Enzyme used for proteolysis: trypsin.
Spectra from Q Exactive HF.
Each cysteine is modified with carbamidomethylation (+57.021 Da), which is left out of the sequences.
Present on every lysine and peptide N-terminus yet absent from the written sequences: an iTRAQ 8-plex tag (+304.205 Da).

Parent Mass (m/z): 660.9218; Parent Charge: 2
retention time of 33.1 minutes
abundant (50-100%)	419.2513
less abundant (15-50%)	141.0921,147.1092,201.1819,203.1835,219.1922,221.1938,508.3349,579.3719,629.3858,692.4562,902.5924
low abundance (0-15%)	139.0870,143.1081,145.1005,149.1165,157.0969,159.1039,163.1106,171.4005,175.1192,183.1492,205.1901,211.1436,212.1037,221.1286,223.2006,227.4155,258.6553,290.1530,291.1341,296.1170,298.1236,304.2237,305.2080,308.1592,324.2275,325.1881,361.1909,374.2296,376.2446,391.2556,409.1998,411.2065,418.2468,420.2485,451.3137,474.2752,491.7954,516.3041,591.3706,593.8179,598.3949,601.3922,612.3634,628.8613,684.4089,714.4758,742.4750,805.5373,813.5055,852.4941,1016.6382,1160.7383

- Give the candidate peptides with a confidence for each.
  #1 NPLIAGK	firm

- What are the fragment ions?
  183.15 int PL-CO
211.14 int PL
305.21 intact tag
324.23 int PLI
391.26 a1
419.25 b1
451.31 y1
508.33 y2
516.30 b2
579.37 y3
601.39 a3
612.36 b3-NH3
629.39 b3
692.46 y4
714.48 a4
742.48 b4
805.54 y5
813.51 b5
902.59 y6

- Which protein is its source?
  Small nuclear ribonucleoprotein Sm D2 (SNRPD2, A0A8C2S1J6), residues 218 to 224.

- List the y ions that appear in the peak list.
  y1, y2, y3, y4, y5 and y6.

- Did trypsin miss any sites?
  None.

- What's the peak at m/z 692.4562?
  You are looking at y4 at m/z 692.4562, which corresponds to the last 4 residues (IAGK), charge 1+.